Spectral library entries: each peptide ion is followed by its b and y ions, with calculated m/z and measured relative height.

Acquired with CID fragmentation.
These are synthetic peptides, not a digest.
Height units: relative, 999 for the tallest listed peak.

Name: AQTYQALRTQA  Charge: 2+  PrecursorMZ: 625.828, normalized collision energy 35
mz 1051.553 intens 160 y9
mz 1033.542 intens 120 b9
mz 950.505 intens 110 y8
mz 932.495 intens 500 b8
mz 787.442 intens 120 y7
mz 776.394 intens 250 b7
mz 663.310 intens 90 b6
mz 659.383 intens 170 y6
mz 592.273 intens 60 b5
mz 590.309 intens 50 y10++
mz 588.346 intens 170 y5
mz 581.304 intens 999 b10++
mz 526.280 intens 240 y9++
mz 517.275 intens 130 b9++
mz 475.756 intens 100 y8++
mz 475.262 intens 470 y4
mz 466.751 intens 70 b8++
mz 464.214 intens 40 b4
mz 394.225 intens 10 y7++
mz 319.161 intens 140 y3
mz 301.151 intens 50 b3
mz 218.114 intens 20 y2
mz 200.103 intens 50 b2

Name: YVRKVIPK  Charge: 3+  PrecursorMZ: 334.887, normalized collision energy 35
mz 547.335 intens 20 b4
mz 456.318 intens 10 y4
mz 428.774 intens 40 b7++
mz 420.295 intens 999 y7++
mz 380.247 intens 60 b6++
mz 370.761 intens 60 y6++
mz 357.250 intens 30 y3
mz 323.705 intens 60 b5++
mz 263.139 intens 10 b2
mz 244.166 intens 50 y2
mz 147.113 intens 20 y1

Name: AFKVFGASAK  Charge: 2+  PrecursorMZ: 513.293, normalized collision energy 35
mz 879.472 intens 70 b9
mz 808.435 intens 140 b8
mz 807.472 intens 300 y8
mz 721.403 intens 30 b7
mz 679.377 intens 999 y7
mz 650.366 intens 140 b6
mz 593.345 intens 100 b5
mz 580.309 intens 989 y6
mz 477.774 intens 230 y9++
mz 446.276 intens 529 b4
mz 440.240 intens 20 b9++
mz 433.241 intens 220 y5
mz 404.240 intens 929 y8++
mz 376.219 intens 30 y4
mz 347.208 intens 120 b3
mz 305.182 intens 40 y3
mz 219.113 intens 60 b2
mz 218.150 intens 20 y2
mz 147.113 intens 20 y1

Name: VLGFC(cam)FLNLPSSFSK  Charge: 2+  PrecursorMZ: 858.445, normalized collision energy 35
mz 1503.730 intens 90 y13
mz 1482.745 intens 40 b13
mz 1446.709 intens 20 y12
mz 1335.677 intens 20 b12
mz 1299.640 intens 270 y11
mz 1248.645 intens 10 b11
mz 1161.613 intens 10 b10
mz 1139.609 intens 250 y10
mz 1064.560 intens 360 b9
mz 992.541 intens 230 y9
mz 951.476 intens 90 b8
mz 879.457 intens 380 y8
mz 837.433 intens 140 b7
mz 808.911 intens 130 y14++
mz 765.414 intens 270 y7
mz 752.369 intens 90 y13++
mz 724.349 intens 120 b6
mz 723.858 intens 60 y12++
mz 652.330 intens 999 y6
mz 650.324 intens 50 y11++
mz 577.280 intens 40 b5
mz 555.277 intens 30 y5
mz 468.245 intens 30 y4
mz 417.250 intens 30 b4
mz 381.213 intens 30 y3
mz 270.181 intens 10 b3

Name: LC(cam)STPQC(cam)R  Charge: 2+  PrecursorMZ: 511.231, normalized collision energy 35
mz 908.371 intens 10 y7
mz 847.344 intens 20 b7
mz 748.341 intens 999 y6
mz 687.313 intens 10 b6
mz 661.309 intens 150 y5
mz 560.261 intens 440 y4
mz 463.208 intens 50 y3
mz 462.202 intens 90 b4
mz 454.689 intens 70 y7++
mz 361.154 intens 90 b3
mz 335.150 intens 50 y2
mz 331.158 intens 10 y5++
mz 280.634 intens 20 y4++
mz 274.122 intens 390 b2
mz 175.119 intens 10 y1

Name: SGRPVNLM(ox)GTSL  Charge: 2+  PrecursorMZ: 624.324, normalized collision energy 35
mz 1116.547 intens 30 b11
mz 1029.515 intens 859 b10
mz 947.487 intens 60 y9
mz 928.467 intens 170 b9
mz 871.445 intens 999 b8
mz 751.365 intens 410 y7
mz 724.410 intens 460 b7
mz 637.323 intens 200 y6
mz 611.326 intens 350 b6
mz 580.808 intens 30 y11++
mz 558.777 intens 849 b11++
mz 552.298 intens 20 y10++
mz 524.238 intens 370 y5
mz 515.261 intens 599 b10++
mz 497.283 intens 679 b5
mz 464.737 intens 60 b9++
mz 436.226 intens 50 b8++
mz 398.215 intens 20 b4
mz 377.203 intens 120 y4
mz 362.709 intens 10 b7++
mz 320.182 intens 50 y3
mz 306.167 intens 20 b6++
mz 301.162 intens 40 b3
mz 219.134 intens 290 y2

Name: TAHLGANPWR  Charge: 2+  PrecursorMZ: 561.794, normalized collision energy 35
mz 950.495 intens 20 y8
mz 948.469 intens 20 b9
mz 813.437 intens 280 y7
mz 700.353 intens 589 y6
mz 665.337 intens 70 b7
mz 643.331 intens 60 y5
mz 572.294 intens 60 y4
mz 551.294 intens 40 b6
mz 511.270 intens 40 y9++
mz 480.257 intens 40 b5
mz 475.751 intens 999 y8++
mz 458.251 intens 80 y3
mz 423.235 intens 170 b4
mz 350.680 intens 30 y6++
mz 310.151 intens 190 b3
mz 175.119 intens 10 y1